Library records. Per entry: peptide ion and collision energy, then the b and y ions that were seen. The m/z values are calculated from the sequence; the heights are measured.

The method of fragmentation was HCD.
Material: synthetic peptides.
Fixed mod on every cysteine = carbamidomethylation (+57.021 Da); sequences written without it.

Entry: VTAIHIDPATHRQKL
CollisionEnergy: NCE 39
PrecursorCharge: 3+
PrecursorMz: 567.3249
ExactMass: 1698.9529
productMz: [132.102, 201.123, 260.197, 272.160, 341.211, 375.711, 385.245, 388.255, 391.735, 424.237, 427.254, 475.780, 522.303, 533.294, 544.357, 589.836, 658.365, 681.415, 714.907, 750.414, 782.463, 800.950, 853.500, 950.553, 1065.580, 1178.664, 1315.723]
intensity: [40, 190, 50, 70, 60, 10, 20, 10, 90, 50, 60, 480, 90, 90, 140, 60, 200, 220, 30, 150, 250, 20, 120, 999, 260, 110, 30]
label: ["y1", "b2", "y2", "b3", "y5²⁺", "b7²⁺", "b4", "y3", "y6²⁺", "b8²⁺", "y7²⁺", "y8²⁺", "b5", "y9²⁺", "y4", "y10²⁺", "y11²⁺", "y5", "y12²⁺", "b7", "y6", "y14²⁺", "y7", "y8", "y9", "y10", "y11"]

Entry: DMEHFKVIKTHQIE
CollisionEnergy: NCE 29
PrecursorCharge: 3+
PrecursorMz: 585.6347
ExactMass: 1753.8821
productMz: [148.060, 247.075, 261.145, 376.117, 378.206, 389.203, 394.673, 434.748, 444.208, 484.282, 500.750, 513.176, 526.262, 548.330, 564.797, 621.864, 627.310, 660.245, 683.850, 690.393, 747.880, 754.915, 755.405, 788.340, 804.422, 868.489, 887.408, 1000.492]
intensity: [945, 216, 567, 54, 27, 54, 54, 81, 189, 81, 108, 270, 108, 27, 81, 162, 135, 162, 540, 405, 999, 405, 594, 189, 216, 135, 135, 81]
label: ["y1", "b2", "y2", "b3", "y6²⁺", "y3", "b6²⁺", "y7²⁺", "b7²⁺", "y8²⁺", "b8²⁺", "b4", "y4", "y9²⁺", "b9²⁺", "y10²⁺", "y5", "b5", "b11²⁺", "y11²⁺", "b12²⁺", "y12²⁺", "y6", "b6", "b13²⁺", "y7", "b7", "b8"]

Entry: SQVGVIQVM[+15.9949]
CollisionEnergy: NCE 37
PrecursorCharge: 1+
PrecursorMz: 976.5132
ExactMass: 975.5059
productMz: [166.053, 216.098, 265.122, 315.166, 372.188, 393.180, 471.256, 506.264, 584.340]
intensity: [669, 999, 609, 280, 529, 60, 240, 30, 50]
label: ["y1", "b2", "y2", "b3", "b4", "y3", "b5", "y4", "b6"]

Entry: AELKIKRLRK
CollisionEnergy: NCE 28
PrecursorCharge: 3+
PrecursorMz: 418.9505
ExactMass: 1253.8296
productMz: [147.113, 201.087, 350.751, 407.293, 416.298, 471.340, 527.882, 592.404]
intensity: [20, 190, 20, 190, 10, 310, 999, 310]
label: ["y1", "b2", "y5²⁺", "y6²⁺", "y3", "y7²⁺", "y8²⁺", "y9²⁺"]

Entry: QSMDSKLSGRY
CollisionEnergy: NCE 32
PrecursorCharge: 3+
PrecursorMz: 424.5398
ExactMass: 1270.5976
productMz: [182.081, 216.098, 362.211, 395.204, 405.727, 463.241, 482.236, 528.761, 572.277, 595.320, 723.415, 810.447, 925.474]
intensity: [50, 20, 90, 160, 170, 180, 999, 70, 50, 929, 70, 70, 70]
label: ["y1", "b2", "y6²⁺", "y3", "y7²⁺", "y8²⁺", "y4", "y9²⁺", "y10²⁺", "y5", "y6", "y7", "y8"]

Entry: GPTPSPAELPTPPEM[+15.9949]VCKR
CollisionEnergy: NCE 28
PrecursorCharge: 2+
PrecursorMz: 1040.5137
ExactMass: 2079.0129
productMz: [175.119, 256.129, 353.182, 440.214, 463.245, 608.304, 709.348, 737.346, 820.910, 850.430, 912.953, 935.444, 963.477, 1032.496, 1048.531, 1230.597, 1343.681, 1640.813]
intensity: [160, 40, 30, 40, 20, 40, 30, 140, 360, 360, 999, 30, 100, 549, 250, 759, 150, 70]
label: ["y1", "b3", "b4", "b5", "y3", "b7", "y5", "b8", "y14²⁺", "b9", "y16²⁺", "y7", "y17²⁺", "y8", "b11", "y10", "y11", "y14"]

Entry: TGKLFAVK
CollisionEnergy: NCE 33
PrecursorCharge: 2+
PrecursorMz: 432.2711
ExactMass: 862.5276
productMz: [147.113, 159.076, 246.181, 287.171, 309.684, 317.218, 353.237, 381.747, 400.255, 464.287, 547.324, 577.371, 618.361, 705.466, 717.429, 762.487]
intensity: [999, 140, 350, 240, 20, 290, 180, 290, 290, 500, 130, 819, 500, 220, 120, 260]
label: ["y1", "b2", "y2", "b3", "b6²⁺", "y3", "y6²⁺", "y7²⁺", "b4", "y4", "b5", "y5", "b6", "y6", "b7", "y7"]

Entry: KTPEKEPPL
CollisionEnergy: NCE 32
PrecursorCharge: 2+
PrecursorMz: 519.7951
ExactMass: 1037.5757
productMz: [229.155, 230.150, 326.207, 405.224, 405.721, 455.250, 455.748, 456.245, 583.345, 584.340, 712.388, 713.383, 809.440, 810.436, 910.488]
intensity: [290, 200, 999, 370, 160, 40, 40, 70, 70, 30, 50, 50, 509, 190, 90]
label: ["y2", "b2", "y3", "y7²⁺", "b7²⁺", "y4", "y8²⁺", "b4", "y5", "b5", "y6", "b6", "y7", "b7", "y8"]

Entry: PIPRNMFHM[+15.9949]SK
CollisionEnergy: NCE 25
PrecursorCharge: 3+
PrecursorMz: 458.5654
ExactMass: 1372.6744
productMz: [211.144, 381.180, 518.239, 582.276, 638.818]
intensity: [100, 20, 30, 999, 60]
label: ["b2", "y3", "y4", "y9²⁺", "y10²⁺"]

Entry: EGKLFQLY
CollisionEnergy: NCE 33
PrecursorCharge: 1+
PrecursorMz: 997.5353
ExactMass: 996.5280
productMz: [182.081, 295.165, 315.166, 423.224, 428.250, 570.292, 575.319, 703.377, 811.471, 816.461, 868.493]
intensity: [101, 71, 313, 50, 999, 30, 545, 424, 71, 333, 20]
label: ["y1", "y2", "b3", "y3", "b4", "y4", "b5", "b6", "y6", "b7", "y7"]

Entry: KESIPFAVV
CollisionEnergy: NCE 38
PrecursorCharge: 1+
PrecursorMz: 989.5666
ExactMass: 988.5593
productMz: [118.086, 217.155, 258.145, 288.192, 345.177, 435.260, 458.261, 532.313, 773.419, 872.488]
intensity: [34, 270, 999, 79, 483, 67, 359, 483, 101, 79]
label: ["y1", "y2", "b2", "y3", "b3", "y4", "b4", "y5", "b7", "b8"]